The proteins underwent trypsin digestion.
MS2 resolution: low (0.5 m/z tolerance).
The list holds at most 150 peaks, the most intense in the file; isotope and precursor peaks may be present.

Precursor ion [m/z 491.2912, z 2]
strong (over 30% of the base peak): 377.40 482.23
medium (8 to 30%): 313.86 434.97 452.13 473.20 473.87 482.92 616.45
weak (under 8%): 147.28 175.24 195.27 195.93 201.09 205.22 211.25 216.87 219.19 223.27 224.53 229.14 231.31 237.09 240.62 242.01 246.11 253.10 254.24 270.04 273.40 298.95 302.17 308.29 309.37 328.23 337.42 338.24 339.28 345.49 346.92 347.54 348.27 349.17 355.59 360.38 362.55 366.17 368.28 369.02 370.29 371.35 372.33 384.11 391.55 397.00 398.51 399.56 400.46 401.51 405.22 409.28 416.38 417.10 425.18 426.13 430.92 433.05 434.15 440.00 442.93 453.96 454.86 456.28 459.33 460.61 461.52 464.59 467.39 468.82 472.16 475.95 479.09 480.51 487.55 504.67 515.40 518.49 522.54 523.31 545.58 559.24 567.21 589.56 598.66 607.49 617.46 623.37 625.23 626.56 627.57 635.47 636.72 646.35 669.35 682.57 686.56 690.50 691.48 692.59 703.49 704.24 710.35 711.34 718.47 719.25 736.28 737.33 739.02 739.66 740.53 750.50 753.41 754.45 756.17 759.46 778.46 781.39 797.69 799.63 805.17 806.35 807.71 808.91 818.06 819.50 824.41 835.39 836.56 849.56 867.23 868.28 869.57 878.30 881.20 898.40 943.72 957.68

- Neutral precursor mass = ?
  980.568 Da, which is the difference m/z − 1.00728 multiplied by 2.

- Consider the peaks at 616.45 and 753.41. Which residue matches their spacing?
  It works out to 136.96, which fits histidine (H) (residue mass 137.06).

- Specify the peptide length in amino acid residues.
  Residues: 9.

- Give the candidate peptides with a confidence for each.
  {"LDHGVLTVK": "99%"}

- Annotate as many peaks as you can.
  348.27: b3-H2O; 366.17: b3; 377.40: y7^2; 434.97: y8^2; 482.23: p-H2O^2; 616.45: y6; 635.47: b6; 718.47: b7-H2O; 753.41: y7; 754.45: y7 M+1

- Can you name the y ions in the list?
  y6, y7 and y8.

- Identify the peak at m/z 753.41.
  The peak at m/z 753.41 belongs to y7, i.e. the last 7 residues (HGVLTVK), charge 1+.

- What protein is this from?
  SHSP domain-containing protein (M408DRAFT_328427, A0A0C3BCY0), residues 161 to 169.

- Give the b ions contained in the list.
  b3 and b6.